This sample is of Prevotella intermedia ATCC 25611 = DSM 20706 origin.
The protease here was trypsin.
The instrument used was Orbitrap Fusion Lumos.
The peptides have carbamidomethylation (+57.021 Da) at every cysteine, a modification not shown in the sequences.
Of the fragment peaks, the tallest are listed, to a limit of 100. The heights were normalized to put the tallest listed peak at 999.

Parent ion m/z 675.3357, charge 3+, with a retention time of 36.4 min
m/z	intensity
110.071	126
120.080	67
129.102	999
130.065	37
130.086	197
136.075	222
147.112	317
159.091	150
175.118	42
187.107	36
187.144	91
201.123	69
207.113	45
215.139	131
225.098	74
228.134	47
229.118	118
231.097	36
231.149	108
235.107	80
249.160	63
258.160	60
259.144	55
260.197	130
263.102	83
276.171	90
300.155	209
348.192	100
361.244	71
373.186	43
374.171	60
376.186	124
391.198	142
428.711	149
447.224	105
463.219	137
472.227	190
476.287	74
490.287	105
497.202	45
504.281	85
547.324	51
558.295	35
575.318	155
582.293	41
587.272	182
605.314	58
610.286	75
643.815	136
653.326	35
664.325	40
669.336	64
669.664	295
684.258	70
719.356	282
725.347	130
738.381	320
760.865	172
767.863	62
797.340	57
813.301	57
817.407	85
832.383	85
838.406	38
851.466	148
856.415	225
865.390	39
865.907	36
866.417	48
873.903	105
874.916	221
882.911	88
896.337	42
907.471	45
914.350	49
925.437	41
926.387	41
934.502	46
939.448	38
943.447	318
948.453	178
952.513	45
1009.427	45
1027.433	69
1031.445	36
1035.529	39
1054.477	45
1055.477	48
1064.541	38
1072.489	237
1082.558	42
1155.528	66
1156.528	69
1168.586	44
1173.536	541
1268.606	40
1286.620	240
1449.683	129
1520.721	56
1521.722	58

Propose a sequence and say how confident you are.
KFDIAYITESHNDETLK
Probability correct: 99%

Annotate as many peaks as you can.
129.102 [y1-H2O] | 1173.536 [y10] | 738.381 [b6] | 943.447 [y8] | 147.112 [y1] | 669.664 [prec-NH3+++] | 719.356 [y6] | 1286.620 [y11] | 1072.489 [y9] | 856.415 [y7] | 136.075 [imm(Y)] | 874.916 [y15++] | 300.155 [int(DIA)] | 130.086 [y1-NH3] | 472.227 [y8++] | 587.272 [y10++] | 948.453 [y16++] | 760.865 [y13++] | 575.318 [b5] | 428.711 [y7++] | 851.466 [b7] | 391.198 [b3] | 463.219 [y8-H2O++] | 643.815 [y11++] | 215.139 [int(IT)] | 260.197 [y2] | 725.347 [y12++] | 1449.683 [y12] | 110.071 [imm(H)] | 376.186 [int(FDI)] | 229.118 [int(DI)] | 447.224 [int(FDIA)] | 490.287 [y4] | 873.903 [b15-H2O++] | 348.192 [int(IAY)] | 187.144 [int(IT-CO)] | 276.171 [b2] | 882.911 [b15++] | 832.383 [b14++] | 817.407 [y14++] | 504.281 [b4] | 263.102 [int(FD)] | 235.107 [int(AY)] | 476.287 [a4] | 225.098 [int(SH)] | 361.244 [y3] | 201.123 [int(DI-CO)] | 1156.528 [y10-H2O iso1] | 120.080 [imm(F)] | 1155.528 [y10-H2O] | 669.336 [prec-H2O+++] | 767.863 [b13++] | 374.171 [b3-NH3] | 258.160 [b2-H2O] | 605.314 [y5] | 1521.722 [y13 iso1] | 1520.721 [y13] | 259.144 [b2-NH3] | 547.324 [a5] | 1055.477 [y9-H2O iso1] | 934.502 [b8-H2O] | 1054.477 [y9-H2O] | 207.113 [int(AY-CO)] | 952.513 [b8] | 1168.586 [b10] | 373.186 [b3-H2O] | 925.437 [y8-H2O] | 1268.606 [y11-H2O] | 838.406 [y7-H2O] | 939.448 [b16++] | 865.907 [y15-H2O++] | 231.097 [int(TE)] | 653.326 [b11++] | 558.295 [b5-NH3]

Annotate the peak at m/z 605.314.
m/z 605.314 is labelled y5, which refers to the last 5 residues (DETLK), charge 1+.

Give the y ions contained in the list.
y1, y2, y3, y4, y5, y6, y7, y8, y9, y10, y11, y12, y13, y14, y15 and y16.

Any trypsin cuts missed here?
Missed after K1; count 1.